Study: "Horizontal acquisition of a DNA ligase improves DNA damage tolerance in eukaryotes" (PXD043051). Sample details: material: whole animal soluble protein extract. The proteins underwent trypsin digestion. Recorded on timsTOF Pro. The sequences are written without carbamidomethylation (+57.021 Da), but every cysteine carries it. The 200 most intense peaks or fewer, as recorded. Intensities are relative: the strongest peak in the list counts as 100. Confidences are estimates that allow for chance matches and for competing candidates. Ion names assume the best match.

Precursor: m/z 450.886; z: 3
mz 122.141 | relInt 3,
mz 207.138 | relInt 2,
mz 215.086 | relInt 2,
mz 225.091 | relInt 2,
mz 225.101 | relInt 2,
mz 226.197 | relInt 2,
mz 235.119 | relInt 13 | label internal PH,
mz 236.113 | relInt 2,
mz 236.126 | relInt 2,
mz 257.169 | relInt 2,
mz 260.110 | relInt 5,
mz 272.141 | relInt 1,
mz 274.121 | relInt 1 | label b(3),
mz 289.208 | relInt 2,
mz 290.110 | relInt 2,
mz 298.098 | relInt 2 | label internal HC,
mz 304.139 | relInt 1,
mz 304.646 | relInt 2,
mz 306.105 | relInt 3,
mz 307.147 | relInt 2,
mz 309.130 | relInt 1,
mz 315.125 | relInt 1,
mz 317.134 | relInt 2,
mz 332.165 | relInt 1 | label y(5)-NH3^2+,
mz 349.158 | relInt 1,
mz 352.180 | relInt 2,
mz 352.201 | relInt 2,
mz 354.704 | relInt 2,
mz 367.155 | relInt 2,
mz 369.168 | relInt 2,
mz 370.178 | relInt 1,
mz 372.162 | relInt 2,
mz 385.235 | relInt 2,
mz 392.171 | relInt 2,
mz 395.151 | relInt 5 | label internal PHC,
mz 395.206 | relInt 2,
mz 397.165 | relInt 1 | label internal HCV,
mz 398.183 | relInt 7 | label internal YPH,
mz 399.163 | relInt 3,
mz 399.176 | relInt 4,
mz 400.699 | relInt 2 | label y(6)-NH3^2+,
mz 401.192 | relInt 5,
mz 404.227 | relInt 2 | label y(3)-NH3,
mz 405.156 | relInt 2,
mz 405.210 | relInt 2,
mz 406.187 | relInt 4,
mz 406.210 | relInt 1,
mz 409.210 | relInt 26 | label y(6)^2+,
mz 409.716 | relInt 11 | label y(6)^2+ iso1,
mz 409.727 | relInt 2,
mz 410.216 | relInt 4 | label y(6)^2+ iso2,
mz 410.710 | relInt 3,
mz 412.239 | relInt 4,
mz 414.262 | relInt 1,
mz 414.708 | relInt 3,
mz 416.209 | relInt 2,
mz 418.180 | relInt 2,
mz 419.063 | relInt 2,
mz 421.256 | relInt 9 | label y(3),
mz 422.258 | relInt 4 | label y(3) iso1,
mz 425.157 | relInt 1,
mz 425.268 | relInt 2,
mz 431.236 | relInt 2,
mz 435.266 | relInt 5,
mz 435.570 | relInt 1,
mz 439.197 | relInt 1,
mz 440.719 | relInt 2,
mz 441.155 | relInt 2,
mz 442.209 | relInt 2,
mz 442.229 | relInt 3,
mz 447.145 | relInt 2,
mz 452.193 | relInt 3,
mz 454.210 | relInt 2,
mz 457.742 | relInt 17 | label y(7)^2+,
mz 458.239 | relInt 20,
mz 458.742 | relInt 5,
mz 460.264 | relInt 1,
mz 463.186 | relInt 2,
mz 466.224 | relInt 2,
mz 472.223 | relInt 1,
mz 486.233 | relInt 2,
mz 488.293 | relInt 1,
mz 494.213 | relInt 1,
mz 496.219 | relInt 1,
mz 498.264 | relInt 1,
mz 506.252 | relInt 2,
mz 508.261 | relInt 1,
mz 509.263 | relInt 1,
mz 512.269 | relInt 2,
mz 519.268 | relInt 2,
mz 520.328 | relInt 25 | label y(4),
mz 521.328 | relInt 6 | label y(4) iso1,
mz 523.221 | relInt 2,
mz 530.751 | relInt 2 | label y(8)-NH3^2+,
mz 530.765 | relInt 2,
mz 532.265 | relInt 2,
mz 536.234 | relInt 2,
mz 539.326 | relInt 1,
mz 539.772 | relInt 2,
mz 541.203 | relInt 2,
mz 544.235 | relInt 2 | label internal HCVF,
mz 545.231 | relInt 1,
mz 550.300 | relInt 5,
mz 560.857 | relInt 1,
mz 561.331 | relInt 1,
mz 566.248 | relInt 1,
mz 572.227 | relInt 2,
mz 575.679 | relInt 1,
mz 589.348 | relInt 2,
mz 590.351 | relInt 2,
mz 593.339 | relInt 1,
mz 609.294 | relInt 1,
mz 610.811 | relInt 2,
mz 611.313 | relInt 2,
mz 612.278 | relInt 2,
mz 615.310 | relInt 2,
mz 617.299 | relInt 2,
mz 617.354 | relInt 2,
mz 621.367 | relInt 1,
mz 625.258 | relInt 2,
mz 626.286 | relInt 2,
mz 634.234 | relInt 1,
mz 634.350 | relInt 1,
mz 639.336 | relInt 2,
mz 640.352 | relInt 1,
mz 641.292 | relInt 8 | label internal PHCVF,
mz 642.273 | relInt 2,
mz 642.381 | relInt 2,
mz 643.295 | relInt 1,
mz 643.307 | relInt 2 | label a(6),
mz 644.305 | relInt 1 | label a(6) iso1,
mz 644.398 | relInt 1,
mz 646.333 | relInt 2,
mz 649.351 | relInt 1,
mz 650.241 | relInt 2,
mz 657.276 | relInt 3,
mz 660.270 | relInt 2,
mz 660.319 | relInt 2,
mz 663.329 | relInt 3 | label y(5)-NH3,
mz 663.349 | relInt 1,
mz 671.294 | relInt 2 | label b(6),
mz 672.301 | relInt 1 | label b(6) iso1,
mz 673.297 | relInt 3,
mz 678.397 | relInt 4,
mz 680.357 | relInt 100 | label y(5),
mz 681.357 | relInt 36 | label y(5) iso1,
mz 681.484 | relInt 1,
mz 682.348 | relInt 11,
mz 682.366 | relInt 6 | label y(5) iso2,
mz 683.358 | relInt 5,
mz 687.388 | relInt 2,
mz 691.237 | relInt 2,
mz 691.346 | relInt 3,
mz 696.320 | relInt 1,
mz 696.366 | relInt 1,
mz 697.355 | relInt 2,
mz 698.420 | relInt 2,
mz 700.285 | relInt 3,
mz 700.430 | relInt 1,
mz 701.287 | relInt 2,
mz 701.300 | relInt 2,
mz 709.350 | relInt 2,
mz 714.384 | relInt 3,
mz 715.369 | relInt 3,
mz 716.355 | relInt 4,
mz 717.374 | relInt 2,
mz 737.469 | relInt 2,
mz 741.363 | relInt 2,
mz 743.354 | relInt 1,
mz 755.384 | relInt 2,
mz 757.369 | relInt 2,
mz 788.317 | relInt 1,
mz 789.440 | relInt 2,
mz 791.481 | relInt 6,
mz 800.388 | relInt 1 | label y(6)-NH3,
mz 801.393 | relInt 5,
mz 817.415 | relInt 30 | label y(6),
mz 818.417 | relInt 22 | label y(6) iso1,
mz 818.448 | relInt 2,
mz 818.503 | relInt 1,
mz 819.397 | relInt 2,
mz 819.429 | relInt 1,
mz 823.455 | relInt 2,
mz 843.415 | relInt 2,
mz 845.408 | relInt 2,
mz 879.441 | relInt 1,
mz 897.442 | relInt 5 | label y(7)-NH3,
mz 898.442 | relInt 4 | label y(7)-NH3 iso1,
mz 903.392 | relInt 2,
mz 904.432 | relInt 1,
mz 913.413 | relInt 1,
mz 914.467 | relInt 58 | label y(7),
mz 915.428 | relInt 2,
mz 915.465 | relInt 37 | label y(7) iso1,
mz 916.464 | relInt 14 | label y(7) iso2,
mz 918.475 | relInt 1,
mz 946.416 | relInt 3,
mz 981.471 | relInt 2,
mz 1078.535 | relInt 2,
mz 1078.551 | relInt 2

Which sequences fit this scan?
MAAYPHCVFVR
Reliability: secure, 99%

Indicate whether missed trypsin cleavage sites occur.
None present.

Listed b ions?
b3 and b6.